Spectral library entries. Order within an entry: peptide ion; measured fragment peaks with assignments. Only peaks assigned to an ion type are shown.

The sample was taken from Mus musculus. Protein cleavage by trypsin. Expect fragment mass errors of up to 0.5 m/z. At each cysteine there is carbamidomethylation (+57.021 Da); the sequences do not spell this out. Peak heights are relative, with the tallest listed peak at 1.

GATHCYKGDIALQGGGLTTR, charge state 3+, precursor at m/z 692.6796
157.1=0.17 <y1-H2O>
175.2=0.10 <y1>
230.2=0.17 <b3>
527.1=0.09 <b5>
604.2=0.16 <y6>
644.3=0.42 <b12^2>
661.4=1.00 <y7>
662.3=0.56 <y7+i>
789.4=0.74 <y8>
790.4=0.39 <y8+i>
902.5=0.46 <y9>
903.5=0.10 <y9+i>
973.6=0.31 <y10>
974.4=0.27 <y18^2>
990.4=0.10 <b9>
1086.6=0.18 <y11>
1174.5=0.24 <b11>
1287.5=0.10 <b12>
Chance of being right: 99%

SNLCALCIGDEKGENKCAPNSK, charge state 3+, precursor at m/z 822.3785
185.1=0.19 <b2-NH3>
202.1=1.00 <b2>
298.1=0.13 <b3-NH3>
315.2=0.43 <b3>
445.1=0.57 <y4>
516.3=0.10 <y5>
528.3=0.10 <b5-H2O>
676.4=0.12 <y6>
681.2=0.12 <b12^2 or y12^2>
755.6=0.10 <y20^3>
767.4=0.26 <y14^2>
903.9=0.18 <y16^2>
960.9=0.47 <y17^2>
996.0=0.47 <y18^2>
1076.0=0.25 <y19^2>
1104.5=0.24 <y10 or b10>
1132.5=0.19 <y20^2>
1361.7=0.18 <y12 or b12>
1533.6=0.12 <y14>
Chance of being right: 99%

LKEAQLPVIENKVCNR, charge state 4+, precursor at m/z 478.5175
175.0=0.29 <y1>
242.2=0.18 <b2>
371.2=0.29 <b3>
442.2=0.22 <b4>
449.2=1.00 <y3>
450.2=0.28 <y3+i>
460.2=0.24 <y7^2>
516.7=0.87 <y8^2>
548.2=0.99 <y4>
549.3=0.39 <y4+i>
553.3=0.38 <b5-NH3>
566.2=0.30 <y9^2>
570.3=0.60 <b5>
571.2=0.23 <b5+i>
615.3=0.59 <y10^2>
676.3=0.40 <y5>
683.4=0.63 <b6>
790.4=0.95 <y6>
791.3=0.38 <y6+i>
919.4=0.95 <y7>
920.4=0.65 <y7+i>
1015.5=0.20 <y8-NH3>
1032.5=0.71 <y8>
1033.6=0.35 <y8+i>
Chance of being right: 99%

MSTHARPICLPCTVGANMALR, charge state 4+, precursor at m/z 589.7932
175.1=0.21 <y1>
271.1=0.07 <y2-NH3>
288.2=0.10 <y2>
341.1=0.06 <y3-H2O>
342.2=0.07 <y3-NH3>
359.2=0.20 <y3>
490.2=0.17 <y4>
527.8=0.24 <b9^2>
584.3=0.62 <b10^2>
604.3=0.29 <y5>
675.4=0.08 <y6>
712.8=0.08 <b12^2>
715.4=0.10 <y7-NH3>
732.3=1.00 <y7>
733.3=0.40 <y7+i>
754.8=0.09 <b13-NH3^2 or b13-H2O^2>
764.4=0.08 <b7-NH3>
831.4=0.07 <y8>
1054.4=0.09 <b9>
1167.6=0.19 <b10>
1168.6=0.14 <b10+i>
Chance of being right: 99%